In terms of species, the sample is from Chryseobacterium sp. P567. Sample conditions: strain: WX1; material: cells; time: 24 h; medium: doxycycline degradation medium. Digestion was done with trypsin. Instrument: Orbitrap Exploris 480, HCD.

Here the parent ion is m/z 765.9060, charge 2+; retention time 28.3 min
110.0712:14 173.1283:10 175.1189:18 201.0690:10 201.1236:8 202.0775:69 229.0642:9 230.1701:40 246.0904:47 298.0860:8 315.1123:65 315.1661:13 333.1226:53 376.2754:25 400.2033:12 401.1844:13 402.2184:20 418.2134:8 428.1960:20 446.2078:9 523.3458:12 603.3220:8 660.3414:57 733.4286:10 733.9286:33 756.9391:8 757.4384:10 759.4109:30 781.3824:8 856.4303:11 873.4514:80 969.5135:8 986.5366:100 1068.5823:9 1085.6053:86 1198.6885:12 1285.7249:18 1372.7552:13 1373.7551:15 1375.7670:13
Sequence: MNSIVINVGNSNIR, very strong, 99%
PTMs: none; Formula: C63H111N21O21S; Monoisotopic mass: 1529.7984 Da; Cleavages seen: 9 of 13; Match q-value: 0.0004; Residues whose order the peaks leave open: M1-N2, N10-I13
Peak annotations: SI-CO internal 173.1283; y1 175.1189; SI internal 201.1236; b2-NH3 229.0642; b2 246.0904; b3-H2O 315.1123; NSI internal 315.1661; b3 333.1226; a4 418.2134; b4-H2O 428.1960; b4 446.2078; y5 603.3220; y6 660.3414; y7 759.4109; y8-NH3 856.4303; y8 873.4514; y9-NH3 969.5135; y9 986.5366; y10-NH3 1068.5823; y10 1085.6053; y11 1198.6885; y12 1285.7249